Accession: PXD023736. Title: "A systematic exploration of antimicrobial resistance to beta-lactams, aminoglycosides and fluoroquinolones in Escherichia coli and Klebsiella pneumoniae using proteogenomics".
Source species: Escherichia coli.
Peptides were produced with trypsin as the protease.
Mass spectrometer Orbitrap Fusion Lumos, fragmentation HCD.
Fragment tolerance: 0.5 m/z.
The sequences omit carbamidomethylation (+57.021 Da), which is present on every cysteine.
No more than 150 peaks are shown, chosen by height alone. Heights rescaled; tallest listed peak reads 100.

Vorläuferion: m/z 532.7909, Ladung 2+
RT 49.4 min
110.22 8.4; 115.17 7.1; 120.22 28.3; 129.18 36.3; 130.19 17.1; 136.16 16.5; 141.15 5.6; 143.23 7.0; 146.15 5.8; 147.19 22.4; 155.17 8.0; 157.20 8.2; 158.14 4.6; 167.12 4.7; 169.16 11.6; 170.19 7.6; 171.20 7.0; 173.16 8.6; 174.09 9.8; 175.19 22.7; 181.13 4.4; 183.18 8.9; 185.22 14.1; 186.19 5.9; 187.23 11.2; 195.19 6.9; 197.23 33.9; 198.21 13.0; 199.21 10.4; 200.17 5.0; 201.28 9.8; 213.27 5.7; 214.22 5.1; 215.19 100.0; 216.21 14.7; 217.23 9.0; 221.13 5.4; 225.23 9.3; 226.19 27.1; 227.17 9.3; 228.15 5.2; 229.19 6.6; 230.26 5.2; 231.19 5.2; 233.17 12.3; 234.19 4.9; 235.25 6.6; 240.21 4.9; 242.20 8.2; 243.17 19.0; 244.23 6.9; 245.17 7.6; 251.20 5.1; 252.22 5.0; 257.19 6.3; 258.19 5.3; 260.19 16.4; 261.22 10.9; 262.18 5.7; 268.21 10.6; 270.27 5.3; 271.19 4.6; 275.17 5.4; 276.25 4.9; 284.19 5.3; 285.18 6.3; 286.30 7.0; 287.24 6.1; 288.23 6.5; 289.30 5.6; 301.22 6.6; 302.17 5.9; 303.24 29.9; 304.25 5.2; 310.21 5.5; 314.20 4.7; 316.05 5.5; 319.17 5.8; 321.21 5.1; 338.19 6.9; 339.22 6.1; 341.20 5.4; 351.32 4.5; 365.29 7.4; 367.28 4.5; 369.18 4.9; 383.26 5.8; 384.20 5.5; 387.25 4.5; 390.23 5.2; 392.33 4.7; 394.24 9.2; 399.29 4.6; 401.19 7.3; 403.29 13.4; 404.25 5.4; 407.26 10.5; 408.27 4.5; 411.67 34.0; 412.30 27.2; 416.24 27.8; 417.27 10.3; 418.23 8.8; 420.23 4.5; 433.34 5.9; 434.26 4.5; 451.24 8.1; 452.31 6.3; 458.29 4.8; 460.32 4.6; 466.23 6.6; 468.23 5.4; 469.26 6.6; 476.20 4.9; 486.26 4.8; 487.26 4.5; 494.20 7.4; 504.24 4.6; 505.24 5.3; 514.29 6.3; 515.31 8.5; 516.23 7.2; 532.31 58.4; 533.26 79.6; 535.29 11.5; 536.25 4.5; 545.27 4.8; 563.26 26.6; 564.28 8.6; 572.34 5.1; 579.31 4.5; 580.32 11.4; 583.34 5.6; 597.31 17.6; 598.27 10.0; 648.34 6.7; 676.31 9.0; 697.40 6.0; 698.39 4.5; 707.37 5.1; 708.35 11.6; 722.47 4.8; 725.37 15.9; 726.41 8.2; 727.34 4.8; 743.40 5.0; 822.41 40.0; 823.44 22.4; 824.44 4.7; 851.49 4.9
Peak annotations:
mz,ion
147.19,y(1) +K
260.19,y(2) +I
407.26,y(3) +F
597.31,y(4) +W[Trp->Kynurenin]
725.37,y(5) +Q
822.41,y(6) +P
411.67,y(6)++
243.17,b(2) +EI
468.23,b(4) +PQ
129.18,y(1)-H2O
242.20,y(2)-H2O
390.23,y(3)-NH3
580.32,y(4)-NH3
708.35,y(5)-NH3
451.24,b(4)-NH3
215.19,a(2)
726.41,y(5) isotope
823.44,y(6) isotope
Top candidate: EIPQW[Trp->Kynurenin]FIK (90%)
Intensity explained: 25%
Cleavages seen: 6 of 7
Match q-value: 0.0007
Stretches of unproven order: E1-I2